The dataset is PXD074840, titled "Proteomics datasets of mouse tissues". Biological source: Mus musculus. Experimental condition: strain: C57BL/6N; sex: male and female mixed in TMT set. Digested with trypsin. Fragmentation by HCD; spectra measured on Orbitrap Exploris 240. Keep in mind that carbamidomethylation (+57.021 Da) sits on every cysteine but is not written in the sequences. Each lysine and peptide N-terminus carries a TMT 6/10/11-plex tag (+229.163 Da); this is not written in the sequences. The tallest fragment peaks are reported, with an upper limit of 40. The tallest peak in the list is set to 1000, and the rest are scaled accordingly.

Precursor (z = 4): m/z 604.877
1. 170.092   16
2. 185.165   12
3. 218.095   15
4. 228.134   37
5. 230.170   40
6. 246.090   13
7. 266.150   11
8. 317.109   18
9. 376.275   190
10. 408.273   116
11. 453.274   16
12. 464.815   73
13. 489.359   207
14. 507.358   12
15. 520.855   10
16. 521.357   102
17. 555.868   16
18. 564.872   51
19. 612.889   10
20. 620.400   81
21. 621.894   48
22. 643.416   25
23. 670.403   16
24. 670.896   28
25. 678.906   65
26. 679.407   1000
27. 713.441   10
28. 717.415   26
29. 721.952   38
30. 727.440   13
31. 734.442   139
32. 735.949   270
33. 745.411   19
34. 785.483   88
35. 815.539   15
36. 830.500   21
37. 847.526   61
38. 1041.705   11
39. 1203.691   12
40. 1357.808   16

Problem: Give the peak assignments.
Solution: 376.28 y1 +K, 489.36 y2 +L, 620.40 y3 +M, 734.44 y4 +N, 847.53 y5 +I, 815.54 b3 +KLD, 408.27 b3++, 464.82 b4++ +I, 1041.71 b5 +L, 521.36 b5++, 564.87 b6++ +S, 621.89 b7++ +N, 1357.81 b8 +D, 679.41 b8++, 735.95 b9++ +L, 785.48 b10++ +V, 717.42 y4-NH3, 830.50 y5-NH3, 555.87 b6-H2O++, 612.89 b7-H2O++, 670.40 b8-H2O++, 670.90 b8-NH3++, 727.44 b9-NH3++, 218.10 internal NM-CO, 228.13 internal IN, 246.09 internal NM, 317.11 internal SND, 230.17 whole tag

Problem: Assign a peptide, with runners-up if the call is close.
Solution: KLDILSNDLVINMLK, 99%

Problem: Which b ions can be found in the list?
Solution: b3, b4, b5, b6, b7, b8, b9 and b10.

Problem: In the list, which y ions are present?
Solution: y1, y2, y3, y4 and y5.